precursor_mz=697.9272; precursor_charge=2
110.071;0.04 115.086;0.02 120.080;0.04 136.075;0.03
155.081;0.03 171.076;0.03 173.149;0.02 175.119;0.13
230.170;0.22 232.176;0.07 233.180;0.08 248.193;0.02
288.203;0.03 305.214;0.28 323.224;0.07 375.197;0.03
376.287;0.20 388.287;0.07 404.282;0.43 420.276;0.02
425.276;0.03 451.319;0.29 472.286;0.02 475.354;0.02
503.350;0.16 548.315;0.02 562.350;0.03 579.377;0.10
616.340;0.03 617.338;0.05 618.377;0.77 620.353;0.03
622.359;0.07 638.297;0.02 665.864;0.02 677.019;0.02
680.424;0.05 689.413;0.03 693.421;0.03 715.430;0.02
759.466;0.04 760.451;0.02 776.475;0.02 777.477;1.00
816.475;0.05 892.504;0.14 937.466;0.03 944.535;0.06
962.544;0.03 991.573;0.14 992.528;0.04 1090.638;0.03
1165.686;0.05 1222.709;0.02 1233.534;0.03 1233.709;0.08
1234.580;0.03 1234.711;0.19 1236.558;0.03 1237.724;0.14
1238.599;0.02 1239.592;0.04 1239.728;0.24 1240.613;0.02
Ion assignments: 305.214 cleaved tag, 376.287 a1, 404.282 b1, 451.319 y1, 475.354 a2, 503.350 b2, 562.350 y2-NH3, 579.377 y2, 618.377 b3, 680.424 y3, 689.413 parent-NH3 2+, 715.430 b4, 759.466 y4-H2O, 760.451 y4-NH3, 777.477 y4, 816.475 b5, 892.504 y5, 944.535 b6, 991.573 y6
Proposed sequence: [TMTpro]-VVN[Deamidated]PTQK[TMTpro], 99%
Modifications: a TMTpro tag on the N-terminus, deamidation on N3 and a TMTpro tag on K7
Chemical formula: C50[13C]14H109N11[15N]4O18
Calculated mass: 1393.8426 Da
Precursor mass error: -2.0 ppm
Intensity explained: 62%
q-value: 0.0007
Measured neutral mass: 1393.840 Da

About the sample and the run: Taxonomy: Homo sapiens. Peptides were generated by digestion with trypsin. Instrument used: Orbitrap Exploris 480. Fragmentation used: HCD.